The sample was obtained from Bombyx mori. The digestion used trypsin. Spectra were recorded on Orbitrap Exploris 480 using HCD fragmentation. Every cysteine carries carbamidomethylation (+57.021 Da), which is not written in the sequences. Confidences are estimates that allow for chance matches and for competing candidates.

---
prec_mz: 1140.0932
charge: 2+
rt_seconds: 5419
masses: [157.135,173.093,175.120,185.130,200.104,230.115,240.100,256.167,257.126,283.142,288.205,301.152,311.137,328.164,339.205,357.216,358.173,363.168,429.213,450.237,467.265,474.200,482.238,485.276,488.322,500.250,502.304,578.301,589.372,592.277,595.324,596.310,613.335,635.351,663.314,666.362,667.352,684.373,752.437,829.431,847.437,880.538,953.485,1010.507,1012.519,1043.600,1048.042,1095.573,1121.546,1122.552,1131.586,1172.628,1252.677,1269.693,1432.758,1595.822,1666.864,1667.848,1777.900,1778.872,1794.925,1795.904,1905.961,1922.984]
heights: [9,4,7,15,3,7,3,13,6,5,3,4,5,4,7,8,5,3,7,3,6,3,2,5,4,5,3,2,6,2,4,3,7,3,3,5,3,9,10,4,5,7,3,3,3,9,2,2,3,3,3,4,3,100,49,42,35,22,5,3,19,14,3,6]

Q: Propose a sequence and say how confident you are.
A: ALATQQAYYPEYKYTSILR, probability 99%

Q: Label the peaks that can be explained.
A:
a2 157.135
int. AT 173.093
y1 175.120
b2 185.130
int. QA 200.104
int. TQ 230.115
b3 256.167
int. QQ 257.126
int. ATQ-H2O 283.142
y2 288.205
int. ATQ 301.152
int. QQA 328.164
b4-H2O 339.205
b4 357.216
int. TQQ 358.173
int. QAY 363.168
int. ATQQ 429.213
b5-H2O 467.265
b5 485.276
y4 488.322
y5 589.372
b6-H2O 595.324
b6-NH3 596.310
b6 613.335
y10++ 635.351
b7-H2O 666.362
b7-NH3 667.352
b7 684.373
y6 752.437
b8-H2O 829.431
b8 847.437
y7 880.538
y15-NH3++ 953.485
b9 1010.507
y16++ 1012.519
y8 1043.600
y17++ 1048.042
y18-H2O++ 1095.573
prec-NH3++ 1131.586
y10-NH3 1252.677
y10 1269.693
y11 1432.758
y12 1595.822
y13 1666.864
y14-NH3 1777.900
y14 1794.925
y15-NH3 1905.961
y15 1922.984

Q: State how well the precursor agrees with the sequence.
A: +3.7 ppm, based on a calculated m/z of 1140.0890.

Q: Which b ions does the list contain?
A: b2, b3, b4, b5, b6, b7, b8 and b9.

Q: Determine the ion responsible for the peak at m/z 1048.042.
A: The ion observed at m/z 1048.042 is y17++. It represents the last 17 residues (ATQQAYYPEYKYTSILR), charge 2+.

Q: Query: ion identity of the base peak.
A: You are looking at y10 at m/z 1269.693, which corresponds to the last 10 residues (PEYKYTSILR), charge 1+.